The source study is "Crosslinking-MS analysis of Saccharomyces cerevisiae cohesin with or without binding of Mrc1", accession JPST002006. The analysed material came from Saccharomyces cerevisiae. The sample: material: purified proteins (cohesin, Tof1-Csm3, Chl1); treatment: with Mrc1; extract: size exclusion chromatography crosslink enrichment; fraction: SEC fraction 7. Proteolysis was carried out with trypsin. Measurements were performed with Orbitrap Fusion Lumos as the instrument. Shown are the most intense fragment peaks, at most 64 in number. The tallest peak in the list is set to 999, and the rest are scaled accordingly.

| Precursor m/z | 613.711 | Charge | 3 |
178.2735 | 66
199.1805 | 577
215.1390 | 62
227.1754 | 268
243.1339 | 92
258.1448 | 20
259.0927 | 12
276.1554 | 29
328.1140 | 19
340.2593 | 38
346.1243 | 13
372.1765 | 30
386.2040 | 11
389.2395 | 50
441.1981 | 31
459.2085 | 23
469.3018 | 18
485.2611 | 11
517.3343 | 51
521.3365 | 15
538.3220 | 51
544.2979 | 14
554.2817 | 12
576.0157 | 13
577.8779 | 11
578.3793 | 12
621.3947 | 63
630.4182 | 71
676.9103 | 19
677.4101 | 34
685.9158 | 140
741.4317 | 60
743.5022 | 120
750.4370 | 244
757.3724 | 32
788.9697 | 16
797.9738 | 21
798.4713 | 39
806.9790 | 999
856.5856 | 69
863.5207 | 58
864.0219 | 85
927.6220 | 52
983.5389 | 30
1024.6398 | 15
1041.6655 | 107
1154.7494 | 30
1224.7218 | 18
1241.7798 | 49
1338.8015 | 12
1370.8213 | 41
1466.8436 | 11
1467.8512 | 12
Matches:
#1 LILEESLNAIILKLEK (prob. 0.99)
Mods: none; Molecular formula: C85H151N19O25; Intensity explained: 94%; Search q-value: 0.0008; Measured neutral mass: 1838.111 Da
Peaks accounted for:
y2+: 276.16
y3+: 389.24
y4+: 517.33
y5+: 630.42
y6+: 743.50
y7+: 856.59
y8+: 927.62
y9+: 1041.67
y9++: 521.34
y10+: 1154.75
y10++: 577.88
y11+: 1241.78
y11++: 621.39
y12+: 1370.82
y12++: 685.92
y13++: 750.44
y14++: 806.98
y14+++: 538.32
y15++: 863.52
y15+++: 576.02
b2+: 227.18
b3+: 340.26
b4+: 469.30
b9+: 983.54
y2-H2O+: 258.14
y9-NH3+: 1024.64
y12-H2O++: 676.91
y13-H2O++: 741.43
y14-H2O++: 797.97
a2+: 199.18
int(LE-CO): 215.14
int(LE): 243.13
int(EE): 259.09
int(EES-H2O): 328.11
int(EES): 346.12
int(LEE): 372.18
int(SLNA): 386.20
int(LEES): 459.21
int(ILEE): 485.26
y10++ 13C: 578.38
y14-H2O++ 13C: 798.47
y15++ 13C: 864.02